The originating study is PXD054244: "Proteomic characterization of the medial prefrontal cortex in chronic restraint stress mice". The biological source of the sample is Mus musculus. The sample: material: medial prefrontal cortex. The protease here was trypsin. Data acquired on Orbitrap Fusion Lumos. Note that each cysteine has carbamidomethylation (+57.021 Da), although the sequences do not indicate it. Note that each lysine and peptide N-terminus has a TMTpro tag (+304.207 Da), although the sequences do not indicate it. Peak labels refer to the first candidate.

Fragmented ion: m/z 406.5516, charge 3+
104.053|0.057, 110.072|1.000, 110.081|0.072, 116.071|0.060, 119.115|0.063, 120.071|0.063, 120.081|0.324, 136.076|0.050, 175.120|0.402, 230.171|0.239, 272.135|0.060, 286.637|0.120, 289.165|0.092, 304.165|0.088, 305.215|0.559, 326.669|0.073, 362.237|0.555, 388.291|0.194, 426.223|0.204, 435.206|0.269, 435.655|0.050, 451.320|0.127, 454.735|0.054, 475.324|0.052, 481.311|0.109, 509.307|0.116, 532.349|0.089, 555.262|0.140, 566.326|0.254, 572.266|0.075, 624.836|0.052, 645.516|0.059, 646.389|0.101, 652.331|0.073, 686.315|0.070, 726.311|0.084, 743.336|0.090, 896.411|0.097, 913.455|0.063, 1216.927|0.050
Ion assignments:
m/z 104.05: imm. M
m/z 110.07: imm. H
m/z 175.12: y(1)
m/z 286.64: y(4)++
m/z 304.17: y(2)
m/z 305.22: intact tag
m/z 362.24: b(1)
m/z 435.21: y(3)
m/z 475.32: b(2)
m/z 532.35: b(3)
m/z 572.27: y(4)
m/z 646.39: b(4)
m/z 686.32: y(5)
m/z 726.31: y(6)-NH3
m/z 743.34: y(6)
Proposed sequence: GLGNHMER - 99%
PTMs: only the fixed ones; Bond coverage: 7 of 7; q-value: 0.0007; From protein: Ubiquitin carboxyl-terminal hydrolase 43 (Usp43, Q8BUM9); Observed mass: 1216.633 Da